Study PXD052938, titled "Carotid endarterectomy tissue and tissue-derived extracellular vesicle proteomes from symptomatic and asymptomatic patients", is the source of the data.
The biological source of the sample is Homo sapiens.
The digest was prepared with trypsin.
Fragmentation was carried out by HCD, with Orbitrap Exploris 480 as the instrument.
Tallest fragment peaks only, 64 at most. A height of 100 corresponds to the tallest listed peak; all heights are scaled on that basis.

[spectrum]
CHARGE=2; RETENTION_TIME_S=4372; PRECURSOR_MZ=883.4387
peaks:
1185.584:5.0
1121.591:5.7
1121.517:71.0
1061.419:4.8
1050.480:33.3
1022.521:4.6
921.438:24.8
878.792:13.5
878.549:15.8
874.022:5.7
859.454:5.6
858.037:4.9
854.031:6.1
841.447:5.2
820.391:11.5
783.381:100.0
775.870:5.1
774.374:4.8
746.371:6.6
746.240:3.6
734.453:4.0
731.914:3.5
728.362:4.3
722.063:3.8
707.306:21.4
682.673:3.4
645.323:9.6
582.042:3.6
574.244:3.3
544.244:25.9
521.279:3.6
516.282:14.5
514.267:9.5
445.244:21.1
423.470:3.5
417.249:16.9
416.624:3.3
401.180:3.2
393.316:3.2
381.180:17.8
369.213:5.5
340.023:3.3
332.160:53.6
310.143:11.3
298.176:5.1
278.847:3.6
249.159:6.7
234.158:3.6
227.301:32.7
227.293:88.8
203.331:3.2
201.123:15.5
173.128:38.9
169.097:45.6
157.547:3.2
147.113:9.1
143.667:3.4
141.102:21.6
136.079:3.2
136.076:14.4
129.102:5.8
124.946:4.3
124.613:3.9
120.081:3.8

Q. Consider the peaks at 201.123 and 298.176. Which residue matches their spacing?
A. The observed gap, 97.053, agrees with the residue mass of proline (P), 97.053.

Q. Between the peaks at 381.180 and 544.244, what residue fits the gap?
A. The gap is 163.064, which matches tyrosine (Y), residue mass 163.063.

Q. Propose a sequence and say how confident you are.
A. SIPAYLAETLYYAM[+31.9898]K - 90%

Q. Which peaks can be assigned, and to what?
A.
147.11 → y1
310.14 → y2
381.18 → y3
544.24 → y4
707.31 → y5
820.39 → y6
921.44 → y7
1050.48 → y8
1121.52 → y9
783.38 → y13++
201.12 → b2
298.18 → b3
369.21 → b4
129.10 → y1-H2O
774.37 → y13-H2O++
514.27 → b5-H2O
173.13 → a2
141.10 → int. PA-CO
169.10 → int. PA
332.16 → int. PAY
445.24 → int. IPAY
516.28 → int. PAYLA
645.32 → int. PAYLAE
136.08 → Imm-Y

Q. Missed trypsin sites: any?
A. Zero.

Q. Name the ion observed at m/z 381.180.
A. The annotation at m/z 381.180 is y3, which stands for the last 3 residues (AMK), charge 1+.

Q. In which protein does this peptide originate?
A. Annexin A5 (ANXA5, P08758), residues 246 to 260.